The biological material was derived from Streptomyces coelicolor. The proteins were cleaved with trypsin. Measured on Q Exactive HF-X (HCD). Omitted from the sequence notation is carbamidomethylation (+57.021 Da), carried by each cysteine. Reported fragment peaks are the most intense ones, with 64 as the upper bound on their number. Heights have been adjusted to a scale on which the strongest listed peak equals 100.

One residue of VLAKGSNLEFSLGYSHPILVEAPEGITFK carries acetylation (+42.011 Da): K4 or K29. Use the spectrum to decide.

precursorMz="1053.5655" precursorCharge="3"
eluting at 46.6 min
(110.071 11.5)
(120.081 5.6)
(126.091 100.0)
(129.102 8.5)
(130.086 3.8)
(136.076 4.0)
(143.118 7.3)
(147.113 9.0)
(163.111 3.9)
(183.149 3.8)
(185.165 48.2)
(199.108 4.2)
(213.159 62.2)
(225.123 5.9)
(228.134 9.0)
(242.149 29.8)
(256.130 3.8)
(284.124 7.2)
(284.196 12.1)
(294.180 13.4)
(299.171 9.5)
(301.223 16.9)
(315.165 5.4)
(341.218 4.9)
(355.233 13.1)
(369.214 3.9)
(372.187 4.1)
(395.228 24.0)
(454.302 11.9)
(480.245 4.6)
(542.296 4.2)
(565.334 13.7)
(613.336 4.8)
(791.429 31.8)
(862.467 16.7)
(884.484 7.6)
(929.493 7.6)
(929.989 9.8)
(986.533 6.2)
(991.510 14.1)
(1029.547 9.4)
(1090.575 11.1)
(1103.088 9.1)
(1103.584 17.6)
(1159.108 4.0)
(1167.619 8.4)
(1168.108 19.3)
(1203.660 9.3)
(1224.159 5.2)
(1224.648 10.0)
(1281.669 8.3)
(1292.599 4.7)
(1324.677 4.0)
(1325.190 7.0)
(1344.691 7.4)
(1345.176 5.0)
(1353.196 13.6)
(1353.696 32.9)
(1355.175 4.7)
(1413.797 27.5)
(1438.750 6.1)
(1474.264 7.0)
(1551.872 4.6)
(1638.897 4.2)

Judged by y3 at 395.228, y7 at 791.429 and y13 at 1413.797, the fit is to K4 and not to K29. The answer is K4, corresponding to VLAK(+42.01)GSNLEFSLGYSHPILVEAPEGITFK.

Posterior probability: 99%
Marked peaks:
y1 +K	147.113
y2 +F	294.180
y3 +T	395.228
y5 +GI	565.334
y7 +PE	791.429
y8 +A	862.467
y9 +E	991.510
y10 +V	1090.575
y11 +L	1203.660
y13 +PI	1413.797
y17^2	929.493
y19^2 +SL	1029.547
y20^2 +F	1103.088
y24^2	1324.677
y25^2 +G	1353.196
b2 +VL	213.159
b3 +A	284.196
b4 +K(+42.01)	454.302
y1-18	129.102
y1-17	130.086
y25-17^2	1344.691
b10-18^2	542.296
b23-17^2	1224.648
a2	185.165
internal K(+42.01)G	228.134
internal AK(+42.01)	242.149
internal PEG	284.124
internal AK(+42.01)G	299.171
internal K(+42.01)GS	315.165
internal LAK(+42.01)	355.233
internal GSNL	372.187
Imm-H	110.071
Imm-F	120.081
Imm-K(ac)-17	126.091
Imm-Y	136.076
Imm-K(ac)	143.118
y17^2 isotope	929.989
y20^2 isotope	1103.584
y24^2 isotope	1325.190
y25^2 isotope	1353.696